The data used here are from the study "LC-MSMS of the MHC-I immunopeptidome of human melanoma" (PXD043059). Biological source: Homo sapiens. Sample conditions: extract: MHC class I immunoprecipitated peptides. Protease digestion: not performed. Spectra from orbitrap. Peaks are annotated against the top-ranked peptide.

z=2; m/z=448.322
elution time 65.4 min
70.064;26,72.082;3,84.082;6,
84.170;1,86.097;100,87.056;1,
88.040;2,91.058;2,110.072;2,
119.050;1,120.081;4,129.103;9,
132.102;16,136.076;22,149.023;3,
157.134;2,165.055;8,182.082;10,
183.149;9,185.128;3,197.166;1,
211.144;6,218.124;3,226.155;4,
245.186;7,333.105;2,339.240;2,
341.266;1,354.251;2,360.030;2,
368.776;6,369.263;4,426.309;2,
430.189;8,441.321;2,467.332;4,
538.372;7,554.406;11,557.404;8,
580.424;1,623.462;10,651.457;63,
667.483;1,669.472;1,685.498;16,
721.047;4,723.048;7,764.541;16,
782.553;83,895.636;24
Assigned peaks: 132.102 y1, 245.186 y2, 557.404 y5, 685.498 y6, 782.553 y7, 211.144 b2, 339.240 b3, 467.332 b4, 580.424 b5, 651.457 b6, 764.541 b7, 183.149 a2, 623.462 a6, 895.636 p, 157.134 int LA-28, 185.128 int LA, 226.155 int PK, 354.251 int PKK, 426.309 int KLAL, 441.321 int KKLA, 538.372 int PKKLA, 70.064 Imm-P, 84.082 Imm-K-17, 86.097 Imm-L/I
Suggested sequence: LPKKLALL
Chance of being right: 99%
Modified residues: none
Calculated monoisotopic mass: 894.6266 Da
From protein: Leydig cell tumor 10 kDa protein homolog (C19orf53, Q9UNZ5)